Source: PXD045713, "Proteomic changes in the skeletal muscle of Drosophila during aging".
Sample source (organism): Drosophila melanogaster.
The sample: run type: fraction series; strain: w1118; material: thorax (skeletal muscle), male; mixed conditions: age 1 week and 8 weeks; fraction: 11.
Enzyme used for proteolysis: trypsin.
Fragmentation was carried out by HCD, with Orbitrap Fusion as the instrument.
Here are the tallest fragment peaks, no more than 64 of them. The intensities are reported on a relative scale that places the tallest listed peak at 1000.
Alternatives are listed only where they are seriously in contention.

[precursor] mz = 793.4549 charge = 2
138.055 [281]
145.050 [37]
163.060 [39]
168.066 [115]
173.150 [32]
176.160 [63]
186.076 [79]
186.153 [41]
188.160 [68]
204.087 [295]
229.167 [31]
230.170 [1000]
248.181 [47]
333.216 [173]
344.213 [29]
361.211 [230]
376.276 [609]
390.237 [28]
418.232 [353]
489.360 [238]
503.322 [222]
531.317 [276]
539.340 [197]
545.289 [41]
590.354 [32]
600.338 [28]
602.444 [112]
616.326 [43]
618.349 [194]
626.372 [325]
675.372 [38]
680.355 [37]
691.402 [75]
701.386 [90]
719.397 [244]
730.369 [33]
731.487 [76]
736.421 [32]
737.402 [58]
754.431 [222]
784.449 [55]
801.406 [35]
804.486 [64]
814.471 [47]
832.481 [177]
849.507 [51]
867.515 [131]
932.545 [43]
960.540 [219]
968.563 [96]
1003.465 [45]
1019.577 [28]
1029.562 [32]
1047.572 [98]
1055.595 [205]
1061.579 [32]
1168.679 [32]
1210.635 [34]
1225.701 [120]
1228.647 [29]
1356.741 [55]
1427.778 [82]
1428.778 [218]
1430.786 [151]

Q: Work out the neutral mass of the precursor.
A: 1584.895 Da, which is the difference m/z − 1.00728 multiplied by 2.

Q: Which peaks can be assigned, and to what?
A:
cleaved tag	230.17
a1	333.22
b1	361.21
y1	376.28
a2	390.24
b2	418.23
a3	503.32
b3	531.32
y2	539.34
a4	590.35
b4-H2O	600.34
b4	618.35
y3	626.37
a5	691.40
b5-H2O	701.39
b5	719.40
y4-H2O	736.42
y4-NH3	737.40
y4	754.43
p-H2O++	784.45
a6	804.49
b6-H2O	814.47
b6	832.48
y5-H2O	849.51
y5	867.52
a7	932.55
b7	960.54
y6	968.56
a8	1019.58
b8-H2O	1029.56
b8	1047.57
y7	1055.60
y8	1168.68
b9	1210.64
y9	1225.70

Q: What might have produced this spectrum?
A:
  (+229.16)-MGISTLQSYK(+229.16) - 0.99

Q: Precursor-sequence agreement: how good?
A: Expected m/z 793.4548; deviation +0.1 ppm.

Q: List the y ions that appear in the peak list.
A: y1, y2, y3, y4, y5, y6, y7, y8 and y9.

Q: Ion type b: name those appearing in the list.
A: b1, b2, b3, b4, b5, b6, b7, b8 and b9.